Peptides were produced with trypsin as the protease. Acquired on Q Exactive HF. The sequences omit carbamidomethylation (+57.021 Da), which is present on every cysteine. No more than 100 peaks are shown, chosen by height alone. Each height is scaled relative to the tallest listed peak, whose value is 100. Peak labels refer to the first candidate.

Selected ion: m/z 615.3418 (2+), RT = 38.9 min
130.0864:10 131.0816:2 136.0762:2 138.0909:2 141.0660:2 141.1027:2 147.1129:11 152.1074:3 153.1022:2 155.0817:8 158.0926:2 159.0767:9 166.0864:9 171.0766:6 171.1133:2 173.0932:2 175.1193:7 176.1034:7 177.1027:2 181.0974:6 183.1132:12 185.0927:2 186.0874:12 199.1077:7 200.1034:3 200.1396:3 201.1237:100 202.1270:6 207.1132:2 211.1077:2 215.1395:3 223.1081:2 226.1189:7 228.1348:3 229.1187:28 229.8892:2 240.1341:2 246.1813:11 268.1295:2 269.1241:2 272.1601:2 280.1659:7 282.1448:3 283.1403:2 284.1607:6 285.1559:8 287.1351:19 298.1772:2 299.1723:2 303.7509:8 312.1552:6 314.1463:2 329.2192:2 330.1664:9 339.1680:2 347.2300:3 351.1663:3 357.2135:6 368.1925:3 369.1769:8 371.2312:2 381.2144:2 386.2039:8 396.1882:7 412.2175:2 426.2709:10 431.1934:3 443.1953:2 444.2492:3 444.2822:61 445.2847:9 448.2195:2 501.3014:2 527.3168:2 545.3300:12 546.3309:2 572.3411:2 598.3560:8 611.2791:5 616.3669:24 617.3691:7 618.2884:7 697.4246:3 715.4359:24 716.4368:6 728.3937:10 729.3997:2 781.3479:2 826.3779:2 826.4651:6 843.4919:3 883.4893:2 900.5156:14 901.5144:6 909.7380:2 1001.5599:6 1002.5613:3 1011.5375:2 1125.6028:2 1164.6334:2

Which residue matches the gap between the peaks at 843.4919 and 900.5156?
The step is 57.0237; glycine (G) has residue mass 57.0215 and matches it.

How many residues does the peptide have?
12 residues in total.

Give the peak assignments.
  147.1129 y1
  246.1813 y2
  347.2300 y3
  444.2822 y4
  545.3300 y5
  715.4359 y7
  843.4919 y8
  900.5156 y9
  1001.5599 y10
  229.1187 b2
  330.1664 b3
  130.0864 y1-NH3
  329.2192 y3-H2O
  426.2709 y4-H2O
  527.3168 y5-H2O
  598.3560 y6-H2O
  697.4246 y7-H2O
  826.4651 y8-NH3
  883.4893 y9-NH3
  211.1077 b2-H2O
  312.1552 b3-H2O
  369.1769 b4-H2O
  201.1237 a2
  131.0816 int TG-CO
  141.0660 int TG-H2O
  155.0817 int AT-H2O
  158.0926 int GQ-CO
  159.0767 int TG
  171.1133 int VA
  173.0932 int AT
  181.0974 int TP-H2O
  186.0874 int GQ
  199.1077 int TP
  200.1396 int QV-CO
  215.1395 int LT
  228.1348 int QV
  269.1241 int TGQ-H2O
  272.1601 int LTG
  280.1659 int PTV-H2O
  285.1559 int GQV
  287.1351 int TGQ
  298.1772 int PTV
  299.1723 int QVA
  386.2039 int TGQV
  202.1270 a2 13C
  445.2847 y4 13C
  546.3309 y5 13C
  716.4368 y7 13C
  901.5144 y9 13C
  1002.5613 y10 13C

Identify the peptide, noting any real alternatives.
DLTGQVATPTVK
Match confidence: 99%